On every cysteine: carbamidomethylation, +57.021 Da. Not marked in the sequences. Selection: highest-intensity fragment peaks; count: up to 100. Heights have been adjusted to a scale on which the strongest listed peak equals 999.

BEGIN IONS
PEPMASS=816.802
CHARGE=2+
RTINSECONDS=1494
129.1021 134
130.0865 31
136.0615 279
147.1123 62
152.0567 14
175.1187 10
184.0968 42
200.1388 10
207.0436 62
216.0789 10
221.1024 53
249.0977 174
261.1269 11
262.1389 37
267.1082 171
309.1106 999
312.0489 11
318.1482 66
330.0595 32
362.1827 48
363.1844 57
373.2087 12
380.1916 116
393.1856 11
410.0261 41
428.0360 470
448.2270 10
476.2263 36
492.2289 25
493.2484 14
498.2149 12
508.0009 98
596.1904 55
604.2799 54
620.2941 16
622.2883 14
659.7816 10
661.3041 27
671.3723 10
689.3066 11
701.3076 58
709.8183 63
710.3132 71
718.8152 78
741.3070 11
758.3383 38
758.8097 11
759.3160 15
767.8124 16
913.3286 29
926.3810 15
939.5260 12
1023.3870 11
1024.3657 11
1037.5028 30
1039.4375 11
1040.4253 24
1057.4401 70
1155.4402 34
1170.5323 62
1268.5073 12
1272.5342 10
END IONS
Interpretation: EHLNQGS(ph)S(ph)QETDK [very strong, 99%]
PTMs: phosphorylation on S7 and phosphorylation on S8
Formula: C58H95N19O32P2
Matched intensity: 26%
Cleavages seen: 7 of 12
Observed mass: 1631.589 Da
Identified fragments: 249.10 -> b2-H2O, 267.11 -> b2, 129.10 -> y1-H2O, 380.19 -> b3, 147.11 -> y1, 363.18 -> y3, 604.28 -> b5-H2O, 362.18 -> b3-H2O, 262.14 -> y2, 476.23 -> b4-H2O, 130.09 -> y1-NH3, 913.33 -> y8-H3PO4, 661.30 -> b6-H2O, 492.23 -> y4, 767.81 -> precursor-H3PO4²⁺, 622.29 -> b5, 493.25 -> HLNQ internal, 1268.51 -> y11-H3PO4, 689.31 -> y6-H3PO4

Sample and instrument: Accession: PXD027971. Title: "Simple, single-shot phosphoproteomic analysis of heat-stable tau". The study's record names Macaca mulatta and Rattus norvegicus. Digestion enzyme: trypsin. The experiment used Q Exactive as its mass spectrometer.